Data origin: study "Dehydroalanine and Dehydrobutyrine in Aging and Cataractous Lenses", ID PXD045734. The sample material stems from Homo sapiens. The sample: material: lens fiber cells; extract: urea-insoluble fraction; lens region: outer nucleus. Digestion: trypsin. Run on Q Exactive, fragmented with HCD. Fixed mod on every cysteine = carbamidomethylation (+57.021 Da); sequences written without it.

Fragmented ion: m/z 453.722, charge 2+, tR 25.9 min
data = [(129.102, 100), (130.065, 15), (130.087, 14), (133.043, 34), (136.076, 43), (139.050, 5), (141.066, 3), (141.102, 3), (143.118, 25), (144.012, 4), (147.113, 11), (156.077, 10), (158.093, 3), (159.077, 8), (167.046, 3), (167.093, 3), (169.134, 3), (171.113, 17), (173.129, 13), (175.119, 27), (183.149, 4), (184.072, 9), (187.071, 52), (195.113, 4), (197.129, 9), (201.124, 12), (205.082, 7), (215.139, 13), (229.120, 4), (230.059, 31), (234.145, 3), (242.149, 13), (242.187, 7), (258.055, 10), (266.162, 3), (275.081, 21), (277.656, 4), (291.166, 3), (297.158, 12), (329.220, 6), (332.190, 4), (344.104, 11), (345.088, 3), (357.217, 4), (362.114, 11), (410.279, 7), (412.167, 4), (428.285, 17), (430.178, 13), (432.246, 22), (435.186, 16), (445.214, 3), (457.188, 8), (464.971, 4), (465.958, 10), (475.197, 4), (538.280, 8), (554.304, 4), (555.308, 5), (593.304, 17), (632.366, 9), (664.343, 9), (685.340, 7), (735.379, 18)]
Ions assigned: 133.043 -> a1, 187.071 -> y2-H2O, 205.082 -> y2, 258.055 -> b2-NH3, 275.081 -> b2, 329.220 -> int. SIK, 344.104 -> b3-H2O, 345.088 -> b3-NH3, 357.217 -> int. KVE, 362.114 -> b3, 428.285 -> int. SIKV, 432.246 -> y4, 457.188 -> b4-H2O, 475.197 -> b4, 632.366 -> y6, 685.340 -> b6-NH3
Peptide: CNSIKVEG (confidence 90%)
PTMs: only the fixed ones; Chemical formula: C36H63N11O14S; Calculated mass: 905.4277 Da; Bonds covered: 4 of 7; Source protein: Gamma-crystallin S (CRYGS, P22914); Location: 37-44; Protein's organism: Homo sapiens; Neutral mass: 905.429 Da; Termini: one end was not made by the enzyme; Order not shown by the fragments: C1-N2, K5-V6, E7-G8